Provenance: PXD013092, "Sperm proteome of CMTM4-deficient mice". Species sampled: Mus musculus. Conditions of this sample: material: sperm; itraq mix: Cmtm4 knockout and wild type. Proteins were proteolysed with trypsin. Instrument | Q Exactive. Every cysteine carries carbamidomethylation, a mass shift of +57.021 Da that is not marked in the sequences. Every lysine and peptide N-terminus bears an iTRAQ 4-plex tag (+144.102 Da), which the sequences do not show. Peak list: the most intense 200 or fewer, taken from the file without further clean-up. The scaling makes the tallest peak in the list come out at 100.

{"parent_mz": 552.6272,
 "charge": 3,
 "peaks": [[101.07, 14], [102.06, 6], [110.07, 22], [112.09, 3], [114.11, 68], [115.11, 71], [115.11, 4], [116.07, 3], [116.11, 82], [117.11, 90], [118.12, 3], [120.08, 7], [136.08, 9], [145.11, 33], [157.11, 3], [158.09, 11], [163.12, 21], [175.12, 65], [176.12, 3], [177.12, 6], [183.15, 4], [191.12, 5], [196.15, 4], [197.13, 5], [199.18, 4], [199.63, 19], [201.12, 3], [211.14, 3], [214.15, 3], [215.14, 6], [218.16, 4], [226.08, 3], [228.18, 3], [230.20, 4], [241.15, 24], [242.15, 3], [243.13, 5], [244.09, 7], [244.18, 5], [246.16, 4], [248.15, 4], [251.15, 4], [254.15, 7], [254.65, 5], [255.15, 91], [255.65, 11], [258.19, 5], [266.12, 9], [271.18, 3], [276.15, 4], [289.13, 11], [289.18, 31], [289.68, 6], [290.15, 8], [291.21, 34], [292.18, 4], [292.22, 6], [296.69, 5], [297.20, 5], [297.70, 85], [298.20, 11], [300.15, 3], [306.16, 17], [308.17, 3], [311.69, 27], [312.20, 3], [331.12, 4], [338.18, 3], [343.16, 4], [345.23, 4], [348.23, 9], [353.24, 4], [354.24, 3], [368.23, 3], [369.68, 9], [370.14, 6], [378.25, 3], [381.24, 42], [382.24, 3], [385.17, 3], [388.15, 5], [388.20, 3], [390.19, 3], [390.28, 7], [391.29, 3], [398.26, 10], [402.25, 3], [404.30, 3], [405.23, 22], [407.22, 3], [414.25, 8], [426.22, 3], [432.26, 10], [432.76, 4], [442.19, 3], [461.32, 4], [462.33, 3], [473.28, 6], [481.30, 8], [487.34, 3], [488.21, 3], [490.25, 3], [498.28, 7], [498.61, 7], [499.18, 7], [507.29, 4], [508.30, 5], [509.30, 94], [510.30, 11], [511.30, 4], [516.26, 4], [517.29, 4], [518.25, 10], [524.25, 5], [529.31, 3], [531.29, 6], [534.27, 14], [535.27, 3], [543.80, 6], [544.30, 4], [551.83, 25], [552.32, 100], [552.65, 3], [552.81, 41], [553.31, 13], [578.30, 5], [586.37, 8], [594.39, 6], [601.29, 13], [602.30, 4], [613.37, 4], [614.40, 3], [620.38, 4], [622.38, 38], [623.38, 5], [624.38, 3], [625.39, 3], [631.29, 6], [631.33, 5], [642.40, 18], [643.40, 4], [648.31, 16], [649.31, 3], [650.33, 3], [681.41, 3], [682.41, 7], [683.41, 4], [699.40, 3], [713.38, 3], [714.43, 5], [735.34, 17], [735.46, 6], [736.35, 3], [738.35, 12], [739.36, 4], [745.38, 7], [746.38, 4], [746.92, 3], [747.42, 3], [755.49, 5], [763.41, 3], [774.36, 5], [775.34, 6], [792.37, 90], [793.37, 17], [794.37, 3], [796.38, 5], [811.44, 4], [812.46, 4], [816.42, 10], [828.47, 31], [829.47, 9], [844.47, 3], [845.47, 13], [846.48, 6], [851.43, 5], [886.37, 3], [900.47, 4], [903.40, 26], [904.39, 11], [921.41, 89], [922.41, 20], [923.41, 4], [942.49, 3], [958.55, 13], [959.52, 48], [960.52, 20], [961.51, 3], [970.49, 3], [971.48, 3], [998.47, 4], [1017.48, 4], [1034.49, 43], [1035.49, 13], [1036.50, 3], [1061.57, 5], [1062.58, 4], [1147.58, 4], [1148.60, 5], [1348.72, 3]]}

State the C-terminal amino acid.
Residue: arginine (R).

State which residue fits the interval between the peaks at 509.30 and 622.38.
Observed difference: 113.08. Matching residue: leucine or isoleucine (L/I). Residue mass: 113.08.

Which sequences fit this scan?
VHQILEGSNEVMR (confident)

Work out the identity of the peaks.
509.30  b3
255.15  b3++
792.37  y7
117.11  tag reporter
921.41  y8
116.11  tag reporter
115.11  tag reporter
114.11  tag reporter
175.12  y1
1034.49  y9
381.24  b2
622.38  b4
145.11  cleaved tag
311.69  b4++
903.40  y8-H2O
110.07  imm(H)
405.23  y3
922.41  y8 iso1
306.16  y2
793.37  y7 iso1
735.34  y6
648.31  y5
534.27  y4
101.07  imm(Q)
1035.49  y9 iso1
255.65  b3++ iso1
289.13  y2-NH3
158.09  y1-NH3
510.30  b3 iso1
266.12  internal-HQ
481.30  a3
244.09  internal-NE
102.06  imm(E)
775.34  y7-NH3
215.14  internal-LE-CO
735.46  b5
594.39  a4
631.29  y5-NH3
243.13  internal-LE
623.38  b4 iso1
388.15  internal-EGSN
191.12  b2++
774.36  y7-H2O
244.18  b1
1147.58  y10
1017.48  y9-NH3
353.24  a2
343.16  internal-NEV
115.11  tag reporter
511.30  b3 iso2
516.26  y4-H2O
923.41  y8 iso2
331.12  internal-SNE
624.38  b4 iso2
368.23  b5++
176.12  y1 iso1
242.15  internal-QI
535.27  y4 iso1
112.09  imm(R-NH3)
736.35  y6 iso1
794.37  y7 iso2
157.11  y1-H2O
226.08  internal-NE-H2O
388.20  y3-NH3
118.12  tag reporter iso1
1036.50  y9 iso2
300.15  internal-LEG
312.20  b4++ iso1
214.15  internal-QI-CO
382.24  b2 iso1
649.31  y5 iso1

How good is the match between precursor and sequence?
Computed m/z 552.6267, giving +0.9 ppm error.